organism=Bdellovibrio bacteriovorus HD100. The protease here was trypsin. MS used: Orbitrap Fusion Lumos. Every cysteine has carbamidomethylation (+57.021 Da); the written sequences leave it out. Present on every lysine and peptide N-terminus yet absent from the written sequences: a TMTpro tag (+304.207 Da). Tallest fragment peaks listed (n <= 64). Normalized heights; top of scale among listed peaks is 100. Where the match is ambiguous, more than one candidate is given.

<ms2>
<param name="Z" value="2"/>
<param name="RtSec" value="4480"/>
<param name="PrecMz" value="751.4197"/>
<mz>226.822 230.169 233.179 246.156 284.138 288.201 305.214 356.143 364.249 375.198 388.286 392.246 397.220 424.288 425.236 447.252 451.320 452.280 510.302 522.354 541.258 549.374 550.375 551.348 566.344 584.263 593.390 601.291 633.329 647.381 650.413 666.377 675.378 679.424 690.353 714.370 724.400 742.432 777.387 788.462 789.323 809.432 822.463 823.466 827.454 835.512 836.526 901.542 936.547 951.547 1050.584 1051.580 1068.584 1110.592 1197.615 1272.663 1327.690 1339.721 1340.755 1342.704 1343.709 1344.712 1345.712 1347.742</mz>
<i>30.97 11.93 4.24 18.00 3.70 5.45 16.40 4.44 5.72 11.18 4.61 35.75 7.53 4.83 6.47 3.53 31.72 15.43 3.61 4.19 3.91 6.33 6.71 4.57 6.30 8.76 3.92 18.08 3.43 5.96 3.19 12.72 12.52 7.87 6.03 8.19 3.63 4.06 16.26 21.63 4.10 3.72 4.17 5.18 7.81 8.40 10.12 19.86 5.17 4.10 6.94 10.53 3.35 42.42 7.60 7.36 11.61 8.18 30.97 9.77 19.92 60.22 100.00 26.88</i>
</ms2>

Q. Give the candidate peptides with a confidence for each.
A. SPWLLPEEAR, almost certain

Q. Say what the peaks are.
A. 1110.592 = y9, 392.246 = b1, 788.462 = b4, 901.542 = b5, 601.291 = y5, 246.156 = y2, 305.214 = whole tag, 675.378 = b3, 375.198 = y3, 584.263 = y5-NH3, 714.370 = y6, 827.454 = y7, 397.220 = int(PWL), 647.381 = a3, 364.249 = a1, 356.143 = int(PEE)

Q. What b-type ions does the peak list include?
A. b1, b3, b4 and b5.

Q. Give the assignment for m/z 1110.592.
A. m/z 1110.592: y9, the last 9 residues (PWLLPEEAR), charge 1+.

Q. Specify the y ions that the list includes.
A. y2, y3, y5, y6, y7 and y9.